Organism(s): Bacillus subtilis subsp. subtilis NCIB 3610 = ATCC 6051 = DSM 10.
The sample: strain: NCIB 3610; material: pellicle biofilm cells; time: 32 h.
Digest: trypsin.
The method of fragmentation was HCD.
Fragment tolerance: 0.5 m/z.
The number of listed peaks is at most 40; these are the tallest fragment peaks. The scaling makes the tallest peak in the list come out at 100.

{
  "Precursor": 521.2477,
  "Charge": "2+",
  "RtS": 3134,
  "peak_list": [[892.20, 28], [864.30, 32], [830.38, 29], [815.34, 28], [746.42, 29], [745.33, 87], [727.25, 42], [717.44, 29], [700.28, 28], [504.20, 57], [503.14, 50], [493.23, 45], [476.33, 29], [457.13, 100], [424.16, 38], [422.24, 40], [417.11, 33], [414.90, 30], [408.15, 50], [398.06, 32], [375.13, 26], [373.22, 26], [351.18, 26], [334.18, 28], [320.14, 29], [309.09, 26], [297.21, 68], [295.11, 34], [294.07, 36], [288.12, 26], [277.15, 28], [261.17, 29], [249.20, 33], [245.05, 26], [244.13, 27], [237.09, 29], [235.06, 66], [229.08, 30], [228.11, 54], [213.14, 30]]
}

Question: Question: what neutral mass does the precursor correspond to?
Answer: The value is 1040.481 Da, the product of (m/z − 1.00728) and 2.

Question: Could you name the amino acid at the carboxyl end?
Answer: Methionine, symbol M.

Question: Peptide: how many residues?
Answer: It contains 8 residues.

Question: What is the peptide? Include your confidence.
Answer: YPHVTFFM
Est. probability: 95%

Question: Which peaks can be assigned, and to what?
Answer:
- y2, 297.21
- b2, 261.17
- b3, 398.06
- b4++, 249.20
- b6, 745.33
- b6++, 373.22
- b7, 892.20
- b6 isotope, 746.42

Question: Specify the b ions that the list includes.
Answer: b2, b3, b4, b6 and b7.

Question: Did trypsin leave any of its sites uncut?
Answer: There are none.